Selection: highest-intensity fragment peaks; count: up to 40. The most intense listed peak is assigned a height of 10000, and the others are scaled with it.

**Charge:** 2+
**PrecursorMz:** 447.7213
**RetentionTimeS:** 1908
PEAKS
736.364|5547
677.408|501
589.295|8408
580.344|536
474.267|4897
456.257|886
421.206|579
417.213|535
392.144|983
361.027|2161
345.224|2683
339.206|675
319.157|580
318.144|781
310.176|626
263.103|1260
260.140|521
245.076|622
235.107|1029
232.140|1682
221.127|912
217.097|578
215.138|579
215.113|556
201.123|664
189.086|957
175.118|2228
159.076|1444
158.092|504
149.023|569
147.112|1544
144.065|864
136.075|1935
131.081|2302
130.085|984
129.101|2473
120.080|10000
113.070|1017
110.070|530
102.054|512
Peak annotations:
  175.118 y1
  232.140 y2
  345.224 y3
  474.267 y4
  589.295 y5
  736.364 y6
  159.076 b2
  158.092 y1-NH3
  215.113 y2-NH3
  456.257 y4-H2O
  131.081 a2
  235.107 internal-FD-CO
  245.076 internal-DE
  263.103 internal-FD
  392.144 internal-FDE
  102.054 immonium E
  120.080 immonium F
Peptide matches: {"GTFDEIGR": "99%"}
Theoretical neutral mass: 893.4243 Da
Bonds covered: 6 of 7

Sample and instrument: Recorded for this sample: organism: Pseudodiploria strigosa; material: coral nubbin (tissue with skeleton). The enzyme used for digestion was trypsin. Spectra from Orbitrap Fusion Lumos.